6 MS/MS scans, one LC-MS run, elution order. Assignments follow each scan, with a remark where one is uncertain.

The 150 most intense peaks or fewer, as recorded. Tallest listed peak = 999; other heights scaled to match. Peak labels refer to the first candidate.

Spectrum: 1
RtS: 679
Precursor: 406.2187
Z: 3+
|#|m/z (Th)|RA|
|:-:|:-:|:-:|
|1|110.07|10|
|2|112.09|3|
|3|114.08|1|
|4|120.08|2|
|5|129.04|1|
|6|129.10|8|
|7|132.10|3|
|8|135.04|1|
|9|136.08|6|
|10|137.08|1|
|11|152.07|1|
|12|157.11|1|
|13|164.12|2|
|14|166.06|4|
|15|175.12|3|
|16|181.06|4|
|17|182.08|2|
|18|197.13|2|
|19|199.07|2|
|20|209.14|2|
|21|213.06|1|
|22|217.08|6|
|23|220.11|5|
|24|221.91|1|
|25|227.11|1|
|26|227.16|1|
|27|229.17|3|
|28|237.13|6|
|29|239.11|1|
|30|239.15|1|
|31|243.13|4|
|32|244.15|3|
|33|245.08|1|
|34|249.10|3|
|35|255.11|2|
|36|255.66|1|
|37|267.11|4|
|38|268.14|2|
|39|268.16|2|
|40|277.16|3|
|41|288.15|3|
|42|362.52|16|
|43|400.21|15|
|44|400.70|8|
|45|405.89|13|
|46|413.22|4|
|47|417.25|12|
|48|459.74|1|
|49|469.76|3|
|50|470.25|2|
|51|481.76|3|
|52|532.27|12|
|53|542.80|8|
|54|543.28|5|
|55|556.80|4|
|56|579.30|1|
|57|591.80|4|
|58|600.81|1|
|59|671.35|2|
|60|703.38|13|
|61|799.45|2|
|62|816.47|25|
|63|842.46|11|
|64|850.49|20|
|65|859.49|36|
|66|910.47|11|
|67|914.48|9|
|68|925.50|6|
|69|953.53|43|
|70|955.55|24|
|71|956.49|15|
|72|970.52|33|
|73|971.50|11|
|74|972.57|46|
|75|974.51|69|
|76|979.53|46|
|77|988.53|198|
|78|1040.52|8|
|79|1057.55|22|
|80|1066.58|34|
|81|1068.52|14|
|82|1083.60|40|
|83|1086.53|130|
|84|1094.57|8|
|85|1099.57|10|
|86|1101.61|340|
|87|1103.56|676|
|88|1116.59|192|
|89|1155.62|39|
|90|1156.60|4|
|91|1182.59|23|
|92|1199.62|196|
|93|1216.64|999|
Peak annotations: immonium R-NH3 (112.09) | y1 (132.10) | a2 (217.08) | y2-H2O (243.13) | b2 (245.08) | precursor-H2O+++ (400.21) | b6++ (400.70) | y3 (417.25) | b7-NH3++ (470.25) | y4 (532.27) | y8-NH3++ (542.80) | y5-NH3 (671.35) | y6-NH3 (799.45) | y6 (816.47) | y7-NH3 (955.55) | y7 (972.57) | b8-NH3 (1068.52) | y8-H2O (1083.60) | y8 (1101.61) | precursor (1216.64)
Proposed sequence: DERKRDREL
How sure: high
Protein: Pleckstrin homology domain-containing family A member 7 (PLEKHA7, Q6IQ23); Organism: Homo sapiens

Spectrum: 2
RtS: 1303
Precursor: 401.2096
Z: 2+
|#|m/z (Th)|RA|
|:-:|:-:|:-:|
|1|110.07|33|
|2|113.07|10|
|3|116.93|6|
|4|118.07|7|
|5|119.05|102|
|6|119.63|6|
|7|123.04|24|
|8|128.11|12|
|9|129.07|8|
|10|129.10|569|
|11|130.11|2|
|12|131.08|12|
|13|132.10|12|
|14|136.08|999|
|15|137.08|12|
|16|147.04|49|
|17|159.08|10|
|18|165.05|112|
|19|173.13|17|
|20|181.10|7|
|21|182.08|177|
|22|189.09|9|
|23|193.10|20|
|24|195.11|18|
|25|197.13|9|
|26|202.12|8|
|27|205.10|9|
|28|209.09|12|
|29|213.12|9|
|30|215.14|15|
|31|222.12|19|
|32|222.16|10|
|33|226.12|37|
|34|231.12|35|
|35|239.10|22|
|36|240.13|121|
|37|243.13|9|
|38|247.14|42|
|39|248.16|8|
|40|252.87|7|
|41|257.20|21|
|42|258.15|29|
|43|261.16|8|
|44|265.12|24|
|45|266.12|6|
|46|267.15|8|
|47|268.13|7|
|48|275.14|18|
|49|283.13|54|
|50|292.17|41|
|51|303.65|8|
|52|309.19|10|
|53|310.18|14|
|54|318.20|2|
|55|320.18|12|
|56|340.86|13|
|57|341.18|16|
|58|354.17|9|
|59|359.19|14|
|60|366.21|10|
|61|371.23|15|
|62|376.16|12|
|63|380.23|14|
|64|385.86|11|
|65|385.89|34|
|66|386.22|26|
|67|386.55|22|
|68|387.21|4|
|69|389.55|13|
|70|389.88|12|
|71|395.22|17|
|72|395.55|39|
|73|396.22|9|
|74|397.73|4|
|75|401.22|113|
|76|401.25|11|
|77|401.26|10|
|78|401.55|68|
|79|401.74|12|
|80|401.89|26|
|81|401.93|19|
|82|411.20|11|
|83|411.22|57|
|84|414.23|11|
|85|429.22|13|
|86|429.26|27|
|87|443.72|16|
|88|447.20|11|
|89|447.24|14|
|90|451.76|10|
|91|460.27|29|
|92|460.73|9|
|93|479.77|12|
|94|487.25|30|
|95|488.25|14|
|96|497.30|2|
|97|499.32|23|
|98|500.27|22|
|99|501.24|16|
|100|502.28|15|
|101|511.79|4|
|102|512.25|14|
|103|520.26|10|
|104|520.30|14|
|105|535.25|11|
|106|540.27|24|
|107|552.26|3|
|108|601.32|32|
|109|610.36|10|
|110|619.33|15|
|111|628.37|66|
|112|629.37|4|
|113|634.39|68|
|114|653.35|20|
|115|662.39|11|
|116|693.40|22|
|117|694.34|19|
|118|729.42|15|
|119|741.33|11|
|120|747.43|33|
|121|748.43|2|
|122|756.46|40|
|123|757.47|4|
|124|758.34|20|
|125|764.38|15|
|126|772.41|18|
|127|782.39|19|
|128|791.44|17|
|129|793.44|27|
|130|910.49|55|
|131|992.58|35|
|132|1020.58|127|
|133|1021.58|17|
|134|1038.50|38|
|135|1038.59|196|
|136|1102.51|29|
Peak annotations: none made
Proposed sequence: not identified
Part of the spectrum fits: YKKELEKTY, 3+, precursor 401.22. Ions: y1 (182.08) | y2 (283.13) | b2 (292.17) | y3 (411.22) | y4 (540.27) | y5 (653.35) | b5 (662.39) | y6 (782.39) | y7 (910.49) | b8 (1020.58) | y8 (1038.59)

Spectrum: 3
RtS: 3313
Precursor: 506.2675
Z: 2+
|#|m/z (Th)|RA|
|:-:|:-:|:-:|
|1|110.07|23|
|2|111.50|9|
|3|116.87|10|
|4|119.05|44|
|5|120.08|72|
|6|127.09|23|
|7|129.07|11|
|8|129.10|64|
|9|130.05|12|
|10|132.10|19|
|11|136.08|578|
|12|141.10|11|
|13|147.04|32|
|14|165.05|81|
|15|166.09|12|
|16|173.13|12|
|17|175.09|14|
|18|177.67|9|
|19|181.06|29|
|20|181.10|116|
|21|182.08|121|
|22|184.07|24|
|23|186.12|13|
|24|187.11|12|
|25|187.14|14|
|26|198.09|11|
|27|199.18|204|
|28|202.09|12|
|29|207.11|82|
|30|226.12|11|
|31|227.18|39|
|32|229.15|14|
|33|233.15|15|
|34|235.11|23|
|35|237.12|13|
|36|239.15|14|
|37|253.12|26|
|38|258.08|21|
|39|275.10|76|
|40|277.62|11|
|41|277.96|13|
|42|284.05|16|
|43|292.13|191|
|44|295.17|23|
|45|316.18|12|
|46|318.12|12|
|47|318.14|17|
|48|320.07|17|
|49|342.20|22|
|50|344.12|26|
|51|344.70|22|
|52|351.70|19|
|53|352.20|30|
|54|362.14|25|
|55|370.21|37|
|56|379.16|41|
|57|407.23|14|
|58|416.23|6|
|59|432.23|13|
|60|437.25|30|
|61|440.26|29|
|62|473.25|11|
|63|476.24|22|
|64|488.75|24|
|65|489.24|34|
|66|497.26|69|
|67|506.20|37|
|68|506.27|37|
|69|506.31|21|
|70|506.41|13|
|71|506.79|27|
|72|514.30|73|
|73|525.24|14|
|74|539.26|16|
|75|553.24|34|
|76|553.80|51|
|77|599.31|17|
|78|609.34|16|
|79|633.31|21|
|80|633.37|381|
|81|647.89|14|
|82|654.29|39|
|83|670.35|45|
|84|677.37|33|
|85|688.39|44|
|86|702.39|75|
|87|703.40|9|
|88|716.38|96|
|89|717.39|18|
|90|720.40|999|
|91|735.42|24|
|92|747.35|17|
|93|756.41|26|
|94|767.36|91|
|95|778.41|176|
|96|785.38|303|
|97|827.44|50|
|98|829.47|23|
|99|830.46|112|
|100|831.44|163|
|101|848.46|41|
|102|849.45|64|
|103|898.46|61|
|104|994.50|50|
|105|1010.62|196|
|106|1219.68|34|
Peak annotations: immonium Y (136.08) | y1 (182.08) | b2-NH3 (275.10) | b2 (292.13) | y6-H2O++ (351.70) | b3-NH3 (362.14) | b3 (379.16) | y3 (437.25) | int. SPVR (440.26) | precursor-H2O++ (497.26) | y5 (633.37) | y6-H2O (702.39) | y6-H2O M+1 (703.40) | y6 (720.40) | y7-NH3 (831.44) | y7 (848.46)
Proposed sequence: YQSPVRVY
How sure: fairly high

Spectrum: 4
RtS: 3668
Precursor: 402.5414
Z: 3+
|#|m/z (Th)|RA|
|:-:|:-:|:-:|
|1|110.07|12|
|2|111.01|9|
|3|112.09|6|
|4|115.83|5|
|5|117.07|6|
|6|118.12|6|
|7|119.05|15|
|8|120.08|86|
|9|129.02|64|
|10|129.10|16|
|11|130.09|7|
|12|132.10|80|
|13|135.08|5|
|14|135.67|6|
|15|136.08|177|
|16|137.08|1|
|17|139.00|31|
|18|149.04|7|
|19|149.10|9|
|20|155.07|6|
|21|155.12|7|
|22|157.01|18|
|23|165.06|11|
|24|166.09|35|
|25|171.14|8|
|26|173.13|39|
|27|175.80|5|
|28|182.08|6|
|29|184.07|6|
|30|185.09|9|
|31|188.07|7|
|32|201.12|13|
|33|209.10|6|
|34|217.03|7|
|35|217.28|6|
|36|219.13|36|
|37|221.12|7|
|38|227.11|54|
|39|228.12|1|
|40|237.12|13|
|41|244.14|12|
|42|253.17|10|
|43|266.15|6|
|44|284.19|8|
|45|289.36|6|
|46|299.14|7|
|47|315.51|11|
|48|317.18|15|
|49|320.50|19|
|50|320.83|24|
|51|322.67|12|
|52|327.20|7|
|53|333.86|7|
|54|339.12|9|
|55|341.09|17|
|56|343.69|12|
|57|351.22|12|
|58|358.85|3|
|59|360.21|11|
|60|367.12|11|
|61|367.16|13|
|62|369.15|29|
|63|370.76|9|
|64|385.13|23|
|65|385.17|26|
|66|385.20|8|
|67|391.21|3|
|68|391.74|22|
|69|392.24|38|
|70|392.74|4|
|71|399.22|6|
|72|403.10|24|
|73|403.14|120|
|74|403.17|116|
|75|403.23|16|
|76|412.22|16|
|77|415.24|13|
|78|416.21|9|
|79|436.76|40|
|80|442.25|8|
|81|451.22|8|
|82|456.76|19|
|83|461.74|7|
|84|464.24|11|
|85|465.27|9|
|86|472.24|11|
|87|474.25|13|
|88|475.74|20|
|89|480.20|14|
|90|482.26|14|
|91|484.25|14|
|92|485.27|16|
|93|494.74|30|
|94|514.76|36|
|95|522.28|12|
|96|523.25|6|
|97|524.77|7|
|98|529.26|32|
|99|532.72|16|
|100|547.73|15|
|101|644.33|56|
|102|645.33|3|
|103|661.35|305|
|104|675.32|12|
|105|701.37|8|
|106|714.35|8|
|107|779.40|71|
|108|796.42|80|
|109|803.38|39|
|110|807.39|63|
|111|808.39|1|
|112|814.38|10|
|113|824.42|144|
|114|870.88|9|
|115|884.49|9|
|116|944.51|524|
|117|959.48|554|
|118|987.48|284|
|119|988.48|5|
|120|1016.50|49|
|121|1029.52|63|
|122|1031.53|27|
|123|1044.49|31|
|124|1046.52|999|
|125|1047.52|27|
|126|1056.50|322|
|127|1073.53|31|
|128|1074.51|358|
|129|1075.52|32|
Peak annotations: immonium R-NH3 (112.09) | immonium F (120.08) | y1 (132.10) | immonium Y (136.08) | immonium Y M+1 (137.08) | y2-H2O (201.12) | y2 (219.13) | b2-NH3 (227.11) | b2-NH3 M+1 (228.12) | b2 (244.14) | b5-NH3++ (322.67) | b3 (391.21) | b5-NH3 (644.33) | b5-NH3 M+1 (645.33) | b5 (661.35) | a6 (796.42) | b6-NH3 (807.39) | b6-NH3 M+1 (808.39) | b6 (824.42) | a7 (959.48) | b7 (987.48) | b7 M+1 (988.48) | a8 (1046.52) | a8 M+1 (1047.52) | b8-H2O (1056.50) | b8 (1074.51) | b8 M+1 (1075.52)
Proposed sequence: SRFNRYYSL
How sure: fairly high
Protein: Nucleolar pre-ribosomal-associated protein 1 (URB1, O60287); Organism: Homo sapiens

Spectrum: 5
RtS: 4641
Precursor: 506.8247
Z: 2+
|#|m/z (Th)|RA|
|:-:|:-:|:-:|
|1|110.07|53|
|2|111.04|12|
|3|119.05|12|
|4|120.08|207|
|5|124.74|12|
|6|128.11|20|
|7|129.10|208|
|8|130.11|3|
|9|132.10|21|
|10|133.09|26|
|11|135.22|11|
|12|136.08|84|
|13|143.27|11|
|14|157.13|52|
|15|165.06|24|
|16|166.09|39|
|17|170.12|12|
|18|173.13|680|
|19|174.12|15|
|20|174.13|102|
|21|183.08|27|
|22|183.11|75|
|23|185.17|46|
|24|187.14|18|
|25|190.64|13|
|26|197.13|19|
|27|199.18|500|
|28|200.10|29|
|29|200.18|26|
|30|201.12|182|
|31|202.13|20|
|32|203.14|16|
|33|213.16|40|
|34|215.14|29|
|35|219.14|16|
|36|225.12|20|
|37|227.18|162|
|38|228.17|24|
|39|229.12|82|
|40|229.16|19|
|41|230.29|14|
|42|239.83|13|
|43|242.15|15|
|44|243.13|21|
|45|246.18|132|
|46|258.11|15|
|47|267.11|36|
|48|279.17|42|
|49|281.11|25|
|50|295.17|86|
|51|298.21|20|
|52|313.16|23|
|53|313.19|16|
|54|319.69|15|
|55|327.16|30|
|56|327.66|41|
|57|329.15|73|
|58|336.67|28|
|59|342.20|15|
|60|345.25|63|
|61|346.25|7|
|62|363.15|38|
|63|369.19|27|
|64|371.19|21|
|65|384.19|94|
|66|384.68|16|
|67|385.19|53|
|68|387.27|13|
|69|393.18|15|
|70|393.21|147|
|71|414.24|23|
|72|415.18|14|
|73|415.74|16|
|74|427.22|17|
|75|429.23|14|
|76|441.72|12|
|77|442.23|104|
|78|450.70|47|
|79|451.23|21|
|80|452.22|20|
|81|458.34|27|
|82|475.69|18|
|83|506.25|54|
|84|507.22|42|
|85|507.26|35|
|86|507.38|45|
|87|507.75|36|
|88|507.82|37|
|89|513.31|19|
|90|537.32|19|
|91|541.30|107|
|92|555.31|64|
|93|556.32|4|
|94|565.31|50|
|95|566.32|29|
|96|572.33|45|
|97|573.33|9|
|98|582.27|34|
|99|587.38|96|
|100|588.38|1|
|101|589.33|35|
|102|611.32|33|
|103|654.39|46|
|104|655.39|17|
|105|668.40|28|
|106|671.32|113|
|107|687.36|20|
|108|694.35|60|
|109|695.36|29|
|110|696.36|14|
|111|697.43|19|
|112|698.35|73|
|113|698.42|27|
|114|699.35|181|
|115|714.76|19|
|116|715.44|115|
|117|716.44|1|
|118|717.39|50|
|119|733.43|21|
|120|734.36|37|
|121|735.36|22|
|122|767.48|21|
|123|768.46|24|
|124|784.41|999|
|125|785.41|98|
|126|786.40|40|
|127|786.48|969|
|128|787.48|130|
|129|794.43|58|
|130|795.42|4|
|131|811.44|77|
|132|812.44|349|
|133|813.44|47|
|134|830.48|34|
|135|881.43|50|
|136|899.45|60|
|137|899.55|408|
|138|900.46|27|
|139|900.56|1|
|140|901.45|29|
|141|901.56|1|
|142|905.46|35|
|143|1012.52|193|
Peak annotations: y1 (132.10) | a2 (199.18) | a2 M+1 (200.18) | y2 (203.14) | b2 (227.18) | b3 (298.21) | int. LAQ (313.19) | y6 (587.38) | y6 M+1 (588.38) | b7 (697.43) | y7-NH3 (698.42) | y7 (715.44) | y7 M+1 (716.44) | y8-H2O (768.46) | y8 (786.48) | y8 M+1 (787.48) | y9 (899.55) | y9 M+1 (900.56) | y9 M+2 (901.56)
Proposed sequence: LLAQISALAL
How sure: medium

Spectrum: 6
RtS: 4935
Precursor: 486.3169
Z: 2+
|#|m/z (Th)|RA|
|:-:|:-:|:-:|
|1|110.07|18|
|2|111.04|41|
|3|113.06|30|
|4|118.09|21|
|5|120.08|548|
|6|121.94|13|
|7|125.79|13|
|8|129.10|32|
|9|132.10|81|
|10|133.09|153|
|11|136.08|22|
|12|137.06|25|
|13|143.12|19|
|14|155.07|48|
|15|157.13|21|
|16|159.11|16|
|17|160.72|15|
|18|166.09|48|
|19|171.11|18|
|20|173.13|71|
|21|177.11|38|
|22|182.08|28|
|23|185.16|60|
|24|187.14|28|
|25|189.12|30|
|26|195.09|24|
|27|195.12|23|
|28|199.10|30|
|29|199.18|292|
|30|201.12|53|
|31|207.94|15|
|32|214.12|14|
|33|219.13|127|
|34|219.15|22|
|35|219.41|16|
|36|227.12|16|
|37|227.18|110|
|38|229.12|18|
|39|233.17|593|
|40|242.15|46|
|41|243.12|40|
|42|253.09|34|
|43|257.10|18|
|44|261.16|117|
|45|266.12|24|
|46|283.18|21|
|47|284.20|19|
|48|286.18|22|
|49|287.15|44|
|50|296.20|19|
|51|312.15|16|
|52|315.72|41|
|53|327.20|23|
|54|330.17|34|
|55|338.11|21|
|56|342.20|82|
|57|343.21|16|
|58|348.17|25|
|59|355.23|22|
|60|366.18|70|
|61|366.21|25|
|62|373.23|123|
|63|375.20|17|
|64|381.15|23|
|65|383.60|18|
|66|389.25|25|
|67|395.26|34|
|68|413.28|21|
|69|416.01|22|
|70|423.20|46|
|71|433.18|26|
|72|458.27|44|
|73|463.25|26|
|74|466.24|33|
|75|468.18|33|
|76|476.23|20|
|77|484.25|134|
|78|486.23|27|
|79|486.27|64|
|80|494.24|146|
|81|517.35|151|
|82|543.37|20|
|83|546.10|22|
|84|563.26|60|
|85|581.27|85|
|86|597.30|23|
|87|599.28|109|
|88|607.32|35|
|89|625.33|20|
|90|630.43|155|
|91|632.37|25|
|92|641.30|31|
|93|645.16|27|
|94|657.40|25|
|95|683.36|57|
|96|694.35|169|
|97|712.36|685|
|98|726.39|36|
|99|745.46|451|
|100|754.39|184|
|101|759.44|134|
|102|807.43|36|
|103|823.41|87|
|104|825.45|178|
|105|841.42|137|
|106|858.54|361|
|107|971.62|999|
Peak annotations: y1 (132.10) | a2 (199.18) | b2 (227.18) | y5++ (315.72) | b3 (342.20) | b3 M+1 (343.21) | y6++ (373.23) | y3 (389.25) | y4 (517.35) | y5 (630.43) | y6 (745.46) | y7 (858.54) | precursor (971.62)
Proposed sequence: LLDIKTRL
How sure: fairly high
Probably co-isolated: FLLDHGASL, 2+, precursor 486.76. Ions: y2 (219.13) | b2 (261.16) | y5 (484.25) | y6 (599.28) | b6 (683.36) | y7 (712.36) | b7 (754.39) | y8 (825.45) | b8 (841.42)

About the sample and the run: Sampled organism(s): Homo sapiens. HLA class I immunopeptidomics of primary colorectal tumours was combined with matched RNA-seq. The aim was to find tumour-associated and aberrantly expressed tumour-specific antigens, and to test whether microsatellite-stable tumours are antigen poor compared with microsatellite-unstable ones. Each tumour gave one immunoprecipitation, injected twice. The sample: material: primary tumor tissue (colon); clinical group: colorectal adenocarcinoma; extract: HLA class I peptides (W6/32 immunoprecipitation). Was there a digestion step? No, the peptides were measured without protease treatment. The data come from Orbitrap Ascend.